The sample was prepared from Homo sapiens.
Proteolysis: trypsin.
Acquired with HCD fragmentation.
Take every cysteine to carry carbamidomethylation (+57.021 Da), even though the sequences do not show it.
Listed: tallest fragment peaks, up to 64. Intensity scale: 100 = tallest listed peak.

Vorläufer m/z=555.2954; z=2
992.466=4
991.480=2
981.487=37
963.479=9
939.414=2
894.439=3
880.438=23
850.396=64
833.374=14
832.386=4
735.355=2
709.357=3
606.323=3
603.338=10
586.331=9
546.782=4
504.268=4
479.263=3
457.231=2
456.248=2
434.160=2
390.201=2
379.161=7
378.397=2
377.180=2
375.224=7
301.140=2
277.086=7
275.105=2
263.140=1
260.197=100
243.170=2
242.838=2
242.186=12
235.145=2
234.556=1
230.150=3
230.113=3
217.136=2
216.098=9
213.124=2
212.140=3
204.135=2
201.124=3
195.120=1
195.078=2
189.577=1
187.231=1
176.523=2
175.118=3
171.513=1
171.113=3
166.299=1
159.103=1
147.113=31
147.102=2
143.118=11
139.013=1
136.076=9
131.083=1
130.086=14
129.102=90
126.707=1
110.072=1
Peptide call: KTNYVEN(deam)LK
Certainty: 0.99
Next best: none found
Monoisotopic mass: 1108.5764 Da
Precursor mass error: -0.2 ppm
Matched intensity: 83%
Protein's organism: Homo sapiens
Measured neutral mass: 1108.576 Da
Stretches of unproven order: N3-Y4
Marked peaks: {"y(1) +K": 147.113, "y(2) +L": 260.197, "y(3) +N(deam)": 375.224, "y(4) +E": 504.268, "y(5) +V": 603.338, "y(7) +NY": 880.438, "y(8) +T": 981.487, "b(2) +KT": 230.150, "b(5) +NYV": 606.323, "b(7) +EN(deam)": 850.396, "b(8) +L": 963.479, "y(1)-H2O": 129.102, "y(1)-NH3": 130.086, "y(2)-H2O": 242.186, "y(2)-NH3": 243.170, "b(2)-H2O": 212.140, "b(2)-NH3": 213.124, "b(7)-H2O": 832.386, "b(7)-NH3": 833.374, "parent-NH3++": 546.782, "internal TN": 216.098, "internal YV-CO": 235.145, "internal YV": 263.140, "internal NYV": 377.180, "internal TNY": 379.161, "internal VEN(deam)L": 457.231, "immonium Y": 136.076}